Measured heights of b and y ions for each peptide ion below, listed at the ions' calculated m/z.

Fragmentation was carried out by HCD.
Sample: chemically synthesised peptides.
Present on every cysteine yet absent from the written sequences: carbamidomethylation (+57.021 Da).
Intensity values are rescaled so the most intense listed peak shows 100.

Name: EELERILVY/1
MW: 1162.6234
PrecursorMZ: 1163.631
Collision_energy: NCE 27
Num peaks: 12
259.092 2 b_2
281.150 2 y_2
372.177 5 b_3
501.219 3 b_4
657.320 38 b_5
663.419 51 y_5
770.404 12 b_6
792.461 4 y_6
883.488 20 b_7
905.545 68 y_7
982.557 100 b_8
1034.588 41 y_8

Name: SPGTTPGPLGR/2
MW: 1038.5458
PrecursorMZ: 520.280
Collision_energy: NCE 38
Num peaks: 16
175.119 5 y_1
185.092 17 b_2
232.140 3 y_2
242.114 11 b_3
298.679 8 y_6^2
343.161 4 b_4
349.203 1 y_7^2
442.277 6 y_4
444.209 1 b_5
476.764 3 y_10^2
499.299 12 y_5
596.352 100 y_6
697.399 19 y_7
798.447 12 y_8
855.468 32 y_9
952.521 1 y_10

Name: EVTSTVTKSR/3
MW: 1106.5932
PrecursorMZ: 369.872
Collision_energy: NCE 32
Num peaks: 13
175.119 13 y_1
229.118 2 b_2
246.150 6 y_4^2
262.151 14 y_2
295.685 13 y_5^2
346.208 16 y_6^2
389.725 26 y_7^2
390.246 23 y_3
440.248 14 y_8^2
491.294 100 y_4
590.362 48 y_5
691.410 36 y_6
778.442 12 y_7

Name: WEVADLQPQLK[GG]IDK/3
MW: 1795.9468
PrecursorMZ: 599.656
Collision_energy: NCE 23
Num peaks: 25
147.113 4 y_1
262.140 4 y_2
316.129 28 b_2
375.224 4 y_3
415.198 8 b_3
478.282 100 y_7^2
486.235 3 b_4
542.311 3 y_8^2
598.854 5 y_9^2
601.262 25 b_5
617.362 8 y_4
656.367 4 y_10^2
691.886 15 y_11^2
711.872 1 b_11^2
714.346 18 b_6
730.446 10 y_5
741.420 47 y_12^2
768.414 4 b_12^2
805.941 10 y_13^2
825.928 2 b_13^2
842.404 15 b_7
858.504 3 y_6
955.557 76 y_7
1067.516 1 b_9
1083.616 2 y_8

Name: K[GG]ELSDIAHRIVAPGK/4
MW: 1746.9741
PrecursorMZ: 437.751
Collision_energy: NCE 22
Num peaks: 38
147.113 6 y_1
151.097 1 y_3^2
204.134 1 y_2
243.140 3 b_3^2
286.656 3 b_4^2
293.184 5 y_8^3
301.187 12 y_3
316.863 12 y_9^3
344.169 2 b_5^2
354.557 35 y_10^3
370.742 4 y_7^2
372.188 25 b_2
372.224 4 y_4
388.876 3 b_9^3
392.900 9 y_11^3
400.711 2 b_6^2
421.910 27 y_12^3
426.570 3 b_10^3
436.230 2 b_7^2
439.272 56 y_8^2
459.605 30 y_13^3
471.293 2 y_5
474.791 100 y_9^2
483.272 7 b_12^3
485.272 16 b_3
502.619 3 y_14^3
515.623 7 b_13^3
531.333 30 y_10^2
534.630 13 b_14^3
572.304 3 b_4
582.810 3 b_9^2
588.846 40 y_11^2
632.362 67 y_12^2
687.331 42 b_5
688.904 13 y_13^2
724.404 6 b_12^2
753.425 7 y_14^2
800.415 9 b_6